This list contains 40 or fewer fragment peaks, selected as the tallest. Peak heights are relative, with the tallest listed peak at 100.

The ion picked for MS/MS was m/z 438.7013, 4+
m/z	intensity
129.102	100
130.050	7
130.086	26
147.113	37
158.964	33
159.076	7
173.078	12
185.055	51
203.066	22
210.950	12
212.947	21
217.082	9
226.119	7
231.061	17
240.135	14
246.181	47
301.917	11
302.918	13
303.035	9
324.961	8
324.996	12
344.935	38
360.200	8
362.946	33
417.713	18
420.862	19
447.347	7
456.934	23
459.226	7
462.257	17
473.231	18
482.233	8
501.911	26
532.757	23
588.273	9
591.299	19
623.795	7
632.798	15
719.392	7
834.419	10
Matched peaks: 129.10 [y1-H2O+], 130.09 [y1-NH3+], 147.11 [y1+], 203.07 [a2+], 231.06 [b2+], 246.18 [y2+], 360.20 [y6++], 417.71 [y7++], 462.26 [y4+], 473.23 [y8-H2O++], 482.23 [y8++], 532.76 [y9++], 588.27 [y10-H2O++], 591.30 [y5+], 623.80 [y11-H2O++], 632.80 [y11++], 719.39 [y6+], 834.42 [y7+]
What it could be:
#1 DDEKAETEDKESEVK (confidence 0.99)
Modified residues: none
Elemental formula: C70H114N18O34
Calculated monoisotopic mass: 1750.7745 Da
Error: +0.9 ppm
Explained intensity: 52%
Order not fixed by the main ion series: E3-K4, A5-E6, S12-E13

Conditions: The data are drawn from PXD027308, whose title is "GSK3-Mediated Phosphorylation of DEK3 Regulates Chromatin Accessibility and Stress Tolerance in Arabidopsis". Taxon: Arabidopsis thaliana. The sample: material: seedling nuclei; time: 10 days old; genotype: DEK3 T313D-GFP (phospho-mimic); treatment: GFP immunoprecipitation; extract: anti-GFP pull-down of cross-linked nuclear extract. Proteolytic enzyme: trypsin. Mass spectrometer: Q Exactive. Fragmentation method: HCD.